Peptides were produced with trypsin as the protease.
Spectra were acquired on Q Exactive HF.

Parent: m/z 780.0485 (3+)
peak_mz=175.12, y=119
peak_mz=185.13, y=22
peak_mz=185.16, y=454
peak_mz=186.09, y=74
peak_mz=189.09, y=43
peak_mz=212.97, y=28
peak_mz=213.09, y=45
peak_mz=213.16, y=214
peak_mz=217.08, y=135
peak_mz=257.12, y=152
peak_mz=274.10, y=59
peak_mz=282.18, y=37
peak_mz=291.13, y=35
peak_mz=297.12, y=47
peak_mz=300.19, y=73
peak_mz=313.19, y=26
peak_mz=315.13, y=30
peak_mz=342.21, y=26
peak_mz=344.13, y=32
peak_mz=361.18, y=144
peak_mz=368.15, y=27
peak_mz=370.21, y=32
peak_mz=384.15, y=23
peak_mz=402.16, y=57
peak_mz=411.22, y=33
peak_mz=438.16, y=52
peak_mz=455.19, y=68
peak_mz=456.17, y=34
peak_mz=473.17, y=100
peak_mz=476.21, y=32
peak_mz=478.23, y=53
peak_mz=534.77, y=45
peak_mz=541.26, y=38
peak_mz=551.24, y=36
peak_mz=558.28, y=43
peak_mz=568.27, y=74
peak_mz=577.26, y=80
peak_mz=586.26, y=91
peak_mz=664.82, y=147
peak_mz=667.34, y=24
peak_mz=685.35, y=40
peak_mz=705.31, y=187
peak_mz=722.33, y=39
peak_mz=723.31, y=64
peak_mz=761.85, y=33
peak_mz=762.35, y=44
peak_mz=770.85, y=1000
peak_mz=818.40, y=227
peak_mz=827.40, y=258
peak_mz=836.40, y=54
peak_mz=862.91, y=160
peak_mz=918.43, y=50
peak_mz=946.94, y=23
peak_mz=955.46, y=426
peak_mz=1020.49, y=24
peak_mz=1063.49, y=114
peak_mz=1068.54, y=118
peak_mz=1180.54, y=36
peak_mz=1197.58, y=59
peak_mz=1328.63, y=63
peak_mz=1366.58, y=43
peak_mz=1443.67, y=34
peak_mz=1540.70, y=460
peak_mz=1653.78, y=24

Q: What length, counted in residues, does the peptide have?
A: The peptide is 21 residues long.

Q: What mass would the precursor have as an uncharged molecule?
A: Using (m/z − 1.00728) × 3, the mass is 2337.124 Da.

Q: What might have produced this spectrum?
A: LVSEGQALPDMEIHLQTDADR
P(correct): 99%
Other candidates: none found

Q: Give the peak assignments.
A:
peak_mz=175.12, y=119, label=y1
peak_mz=185.13, y=22, label=internal AL
peak_mz=185.16, y=454, label=a2
peak_mz=186.09, y=74, label=internal GQ
peak_mz=189.09, y=43, label=internal SE-28
peak_mz=212.97, y=28, label=?
peak_mz=213.09, y=45, label=internal PD
peak_mz=213.16, y=214, label=b2
peak_mz=217.08, y=135, label=internal SE
peak_mz=257.12, y=152, label=internal GQA
peak_mz=274.10, y=59, label=internal SEG
peak_mz=282.18, y=37, label=b3-18
peak_mz=291.13, y=35, label=?
peak_mz=297.12, y=47, label=internal EGQ-18
peak_mz=300.19, y=73, label=b3
peak_mz=313.19, y=26, label=internal QAL
peak_mz=315.13, y=30, label=internal EGQ
peak_mz=342.21, y=26, label=?
peak_mz=344.13, y=32, label=internal PDM
peak_mz=361.18, y=144, label=y3
peak_mz=368.15, y=27, label=?
peak_mz=370.21, y=32, label=internal GQAL
peak_mz=384.15, y=23, label=?
peak_mz=402.16, y=57, label=internal SEGQ
peak_mz=411.22, y=33, label=b4-18
peak_mz=438.16, y=52, label=?
peak_mz=455.19, y=68, label=?
peak_mz=456.17, y=34, label=?
peak_mz=473.17, y=100, label=internal PDME
peak_mz=476.21, y=32, label=y4
peak_mz=478.23, y=53, label=y8^2
peak_mz=534.77, y=45, label=y9^2
peak_mz=541.26, y=38, label=?
peak_mz=551.24, y=36, label=?
peak_mz=558.28, y=43, label=?
peak_mz=568.27, y=74, label=?
peak_mz=577.26, y=80, label=y5
peak_mz=586.26, y=91, label=?
peak_mz=664.82, y=147, label=y11^2
peak_mz=667.34, y=24, label=b7-18
peak_mz=685.35, y=40, label=b7
peak_mz=705.31, y=187, label=y6
peak_mz=722.33, y=39, label=y12^2
peak_mz=723.31, y=64, label=internal PDMEIH
peak_mz=761.85, y=33, label=y13-18^2
peak_mz=762.35, y=44, label=y13-17^2
peak_mz=770.85, y=1000, label=y13^2
peak_mz=818.40, y=227, label=y7
peak_mz=827.40, y=258, label=y14^2
peak_mz=836.40, y=54, label=?
peak_mz=862.91, y=160, label=y15^2
peak_mz=918.43, y=50, label=y16-17^2
peak_mz=946.94, y=23, label=y17-17^2
peak_mz=955.46, y=426, label=y8
peak_mz=1020.49, y=24, label=?
peak_mz=1063.49, y=114, label=y19^2
peak_mz=1068.54, y=118, label=y9
peak_mz=1180.54, y=36, label=?
peak_mz=1197.58, y=59, label=y10
peak_mz=1328.63, y=63, label=y11
peak_mz=1366.58, y=43, label=?
peak_mz=1443.67, y=34, label=?
peak_mz=1540.70, y=460, label=y13
peak_mz=1653.78, y=24, label=y14